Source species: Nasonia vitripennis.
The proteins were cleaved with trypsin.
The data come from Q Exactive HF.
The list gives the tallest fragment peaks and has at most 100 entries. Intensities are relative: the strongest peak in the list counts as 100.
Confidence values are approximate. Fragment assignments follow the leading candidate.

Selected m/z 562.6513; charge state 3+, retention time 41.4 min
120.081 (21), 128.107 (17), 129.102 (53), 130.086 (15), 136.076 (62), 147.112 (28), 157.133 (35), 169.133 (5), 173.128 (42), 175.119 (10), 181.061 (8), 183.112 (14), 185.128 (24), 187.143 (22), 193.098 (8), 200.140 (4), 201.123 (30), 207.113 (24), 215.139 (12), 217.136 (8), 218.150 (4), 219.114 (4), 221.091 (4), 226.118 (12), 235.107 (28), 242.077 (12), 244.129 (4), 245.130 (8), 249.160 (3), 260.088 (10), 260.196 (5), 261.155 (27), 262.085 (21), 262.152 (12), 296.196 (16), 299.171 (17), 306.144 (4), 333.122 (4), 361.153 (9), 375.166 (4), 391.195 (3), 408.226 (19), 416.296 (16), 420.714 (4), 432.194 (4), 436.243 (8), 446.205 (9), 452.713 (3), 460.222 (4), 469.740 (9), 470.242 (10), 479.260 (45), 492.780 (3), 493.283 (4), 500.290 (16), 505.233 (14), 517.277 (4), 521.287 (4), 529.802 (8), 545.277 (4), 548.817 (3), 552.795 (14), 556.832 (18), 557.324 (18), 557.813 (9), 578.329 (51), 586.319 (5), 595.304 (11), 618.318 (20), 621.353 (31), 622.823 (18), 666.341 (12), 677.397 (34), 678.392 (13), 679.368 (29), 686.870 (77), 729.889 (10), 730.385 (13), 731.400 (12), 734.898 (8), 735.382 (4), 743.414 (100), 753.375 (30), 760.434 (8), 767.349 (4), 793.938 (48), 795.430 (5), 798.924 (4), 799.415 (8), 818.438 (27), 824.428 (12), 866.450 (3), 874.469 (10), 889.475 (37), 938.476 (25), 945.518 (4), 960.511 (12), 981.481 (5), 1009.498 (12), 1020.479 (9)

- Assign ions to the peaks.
  147.112 y1, 416.296 y3, 500.290 y8^2, 556.832 y9^2, 621.353 y10^2, 686.870 y11^2, 743.414 y12^2, 793.938 y13^2, 201.123 b2, 129.102 y1-H2O, 130.086 y1-NH3, 200.140 y3-NH3^2, 734.898 y12-NH3^2, 183.112 b2-H2O, 296.196 b3-H2O, 173.128 a2

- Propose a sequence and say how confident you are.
  VTLMEIPSRNEIRK (near certain, 99%)
Apparently also in the isolation window: LANM(ox)VVAFNK [z=2] - 185.128 b2, 261.155 y2, 299.171 b3, 408.226 y3, 446.205 b4, 479.260 y4, 545.277 b5, 578.329 y5, 677.397 y6, 824.428 y7, 938.476 y8